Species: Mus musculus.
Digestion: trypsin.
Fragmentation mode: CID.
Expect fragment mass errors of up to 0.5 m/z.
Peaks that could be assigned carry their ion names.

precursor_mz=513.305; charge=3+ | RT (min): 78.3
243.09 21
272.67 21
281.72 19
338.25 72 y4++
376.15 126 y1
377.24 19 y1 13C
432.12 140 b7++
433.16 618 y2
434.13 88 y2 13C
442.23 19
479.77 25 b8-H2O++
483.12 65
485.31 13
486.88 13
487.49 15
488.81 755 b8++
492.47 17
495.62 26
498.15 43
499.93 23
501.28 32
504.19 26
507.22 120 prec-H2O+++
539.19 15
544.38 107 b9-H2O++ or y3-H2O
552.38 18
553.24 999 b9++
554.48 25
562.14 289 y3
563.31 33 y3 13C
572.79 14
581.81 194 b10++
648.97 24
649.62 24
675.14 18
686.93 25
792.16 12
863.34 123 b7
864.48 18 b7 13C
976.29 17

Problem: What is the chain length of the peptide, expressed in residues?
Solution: Length: 11 residues.

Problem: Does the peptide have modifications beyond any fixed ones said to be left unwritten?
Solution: Yes - a TMT 6/10/11-plex tag on the N-terminus and a TMT 6/10/11-plex tag on K11.

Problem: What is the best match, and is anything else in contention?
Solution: [+229.1629]-IYAGTGALEGK[+229.1629], high

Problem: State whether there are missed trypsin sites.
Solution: No site was missed.

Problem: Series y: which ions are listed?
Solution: y1, y2, y3 and y4.